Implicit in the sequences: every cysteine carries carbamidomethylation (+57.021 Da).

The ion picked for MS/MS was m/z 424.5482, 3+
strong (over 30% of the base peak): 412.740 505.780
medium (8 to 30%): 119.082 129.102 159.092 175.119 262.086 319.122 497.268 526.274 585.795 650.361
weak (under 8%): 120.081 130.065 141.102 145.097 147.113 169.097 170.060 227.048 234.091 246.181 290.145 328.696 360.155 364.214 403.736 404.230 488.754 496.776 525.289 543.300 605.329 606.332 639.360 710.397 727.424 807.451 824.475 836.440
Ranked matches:
1. TCWPALPRDR (prob. 0.99)
Modified residues: only the fixed ones
Molecular formula: C55H86N18O15S
Calculated mass: 1270.6241 Da
Share of listed intensity explained: 74%
Neutral mass: 1270.623 Da
Order not shown by the fragments: P7-R8
Assignments:
internal-PA-28: 141.102
W immonium: 159.092
internal-PA: 169.097
y1: 175.119
a2: 234.091
b2: 262.086
y2: 290.145
y5^2: 328.696
y6^2: 364.214
y7-18^2: 403.736
y7-17^2: 404.230
y7^2: 412.740
y8-18^2: 496.776
y8-17^2: 497.268
y8^2: 505.780
y4-18: 525.289
y4-17: 526.274
y4: 543.300
y9^2: 585.795
y5-17: 639.360
internal-PALPRD: 650.361
y6-17: 710.397
y6: 727.424
y7-17: 807.451
y7: 824.475

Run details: Recorded for this sample: run type: standard. Fragmentation used: HCD. Origin: chemical peptide synthesis.